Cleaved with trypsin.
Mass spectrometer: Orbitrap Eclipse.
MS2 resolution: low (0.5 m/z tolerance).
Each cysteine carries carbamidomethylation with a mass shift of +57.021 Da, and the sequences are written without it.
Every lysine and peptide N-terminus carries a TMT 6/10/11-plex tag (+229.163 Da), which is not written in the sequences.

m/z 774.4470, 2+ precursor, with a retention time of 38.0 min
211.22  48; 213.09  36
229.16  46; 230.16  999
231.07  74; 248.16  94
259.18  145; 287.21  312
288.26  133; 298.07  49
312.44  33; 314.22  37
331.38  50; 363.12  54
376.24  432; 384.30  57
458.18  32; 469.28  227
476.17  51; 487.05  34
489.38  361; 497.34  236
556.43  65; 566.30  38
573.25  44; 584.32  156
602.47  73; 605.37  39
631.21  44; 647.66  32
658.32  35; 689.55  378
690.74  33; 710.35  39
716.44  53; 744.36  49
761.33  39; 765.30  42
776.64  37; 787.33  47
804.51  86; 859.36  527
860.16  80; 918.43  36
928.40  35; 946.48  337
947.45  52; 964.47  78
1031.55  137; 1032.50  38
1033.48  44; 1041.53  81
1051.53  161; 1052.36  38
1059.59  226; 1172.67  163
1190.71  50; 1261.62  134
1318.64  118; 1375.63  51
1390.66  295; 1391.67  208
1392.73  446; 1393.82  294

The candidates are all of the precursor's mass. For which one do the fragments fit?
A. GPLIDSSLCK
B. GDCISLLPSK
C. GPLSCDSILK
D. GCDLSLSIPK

C, GPLSCDSILK. How many b and y ions match? 9 for A, 5 for B, 18 for C and 5 for D.

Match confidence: almost certain
Assigned peaks:
* 259.18 = a1+
* 287.21 = b1+
* 376.24 = y1+
* 384.30 = b2+
* 469.28 = a3+
* 489.38 = y2+
* 497.34 = b3+
* 556.43 = a4+
* 566.30 = b4-H2O+
* 584.32 = b4+
* 602.47 = y3+
* 689.55 = y4+
* 690.74 = y4+ 13C
* 716.44 = a5+
* 744.36 = b5+
* 804.51 = y5+
* 859.36 = b6+
* 918.43 = a7+
* 928.40 = b7-H2O+
* 946.48 = b7+
* 964.47 = y6+
* 1031.55 = a8+
* 1033.48 = y7-H2O+
* 1041.53 = b8-H2O+
* 1051.53 = y7+
* 1052.36 = y7+ 13C
* 1059.59 = b8+
* 1172.67 = b9+
* 1261.62 = y9+